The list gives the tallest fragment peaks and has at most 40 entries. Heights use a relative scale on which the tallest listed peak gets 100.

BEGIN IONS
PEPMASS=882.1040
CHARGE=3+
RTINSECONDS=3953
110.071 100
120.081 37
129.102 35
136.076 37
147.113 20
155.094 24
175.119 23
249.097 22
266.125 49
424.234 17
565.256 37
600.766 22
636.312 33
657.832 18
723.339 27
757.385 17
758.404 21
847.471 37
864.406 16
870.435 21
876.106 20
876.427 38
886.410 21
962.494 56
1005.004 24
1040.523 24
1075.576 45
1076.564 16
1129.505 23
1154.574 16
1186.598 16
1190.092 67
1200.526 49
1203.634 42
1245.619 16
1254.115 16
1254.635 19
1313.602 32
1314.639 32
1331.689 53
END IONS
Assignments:
110.071	immonium H
129.102	y1-H2O
136.076	immonium Y
147.113	y1
249.097	b2-NH3
266.125	b2
424.234	y7^2+
565.256	b10^2+
600.766	b11^2+
636.312	b6
657.832	y11-NH3^2+
723.339	b7
758.404	y13^2+
847.471	y7
876.106	precursor-H2O^3+
876.427	precursor-NH3^3+
886.410	b8
962.494	y8
1005.004	y17^2+
1040.523	y18^2+
1075.576	y9
1129.505	b10
1154.574	y20^2+
1186.598	y10-NH3
1190.092	y21^2+
1200.526	b11
1203.634	y10
1245.619	y22-NH3^2+
1254.115	y22^2+
1313.602	b12
1314.639	y11-NH3
1331.689	y11
Match: HQADIASYQDAIQQLDSELRNTK [near certain, 99%]
Mods: none
Calculated mass: 2643.2889 Da
Mass error: +0.5 ppm
Intensity explained: 86%
Bonds covered: 15 of 22
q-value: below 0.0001
Taxon: Mus musculus
Order not shown by the fragments: D4-I5, Q9-D10, S17-T22

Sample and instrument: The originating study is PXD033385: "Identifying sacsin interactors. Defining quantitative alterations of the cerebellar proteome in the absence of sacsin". The study covers Homo sapiens and Mus musculus. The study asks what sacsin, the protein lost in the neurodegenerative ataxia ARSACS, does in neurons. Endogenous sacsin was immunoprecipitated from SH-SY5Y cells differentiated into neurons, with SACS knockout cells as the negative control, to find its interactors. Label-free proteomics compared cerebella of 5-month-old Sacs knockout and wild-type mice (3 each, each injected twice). Sample details: strain: C57BL/6; material: cerebellum; genotype: Sacs knockout; extract: whole tissue lysate (8 M urea); method: Orbitrap Exploris 480. Digestion of the proteins employed trypsin. Fragmentation by HCD.